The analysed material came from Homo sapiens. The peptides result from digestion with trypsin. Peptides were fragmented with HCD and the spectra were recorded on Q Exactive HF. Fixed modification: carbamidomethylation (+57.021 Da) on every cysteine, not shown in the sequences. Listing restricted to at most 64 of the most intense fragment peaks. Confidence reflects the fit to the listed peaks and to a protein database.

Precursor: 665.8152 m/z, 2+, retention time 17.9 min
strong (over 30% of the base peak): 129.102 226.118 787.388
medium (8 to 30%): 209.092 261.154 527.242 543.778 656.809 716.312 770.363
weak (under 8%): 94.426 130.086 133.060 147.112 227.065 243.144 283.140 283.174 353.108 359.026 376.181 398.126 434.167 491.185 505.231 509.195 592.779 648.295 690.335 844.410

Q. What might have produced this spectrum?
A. EDGNKPGKEDNK
Match probability: 0.99

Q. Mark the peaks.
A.
147.112  y1
261.154  y2
376.181  y3
690.335  y6
787.388  y7
543.778  y10²⁺
129.102  y1-H2O
130.086  y1-NH3
243.144  y2-H2O
770.363  y7-NH3
592.779  y11-NH3²⁺
227.065  b2-H2O
398.126  b4-H2O
656.809  precursor-H2O²⁺
283.174  internal KPG
527.242  internal PGKED

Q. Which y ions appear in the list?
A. y1, y2, y3, y6, y7 and y10.

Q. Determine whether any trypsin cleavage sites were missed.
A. Total missed: 1 (after K8).

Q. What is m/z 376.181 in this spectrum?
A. At m/z 376.181: y3, corresponding to the last 3 residues (DNK), charge 1+.

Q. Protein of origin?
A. Immunoglobulin G-binding protein A (spa, P38507, Staphylococcus aureus), residues 345 to 356.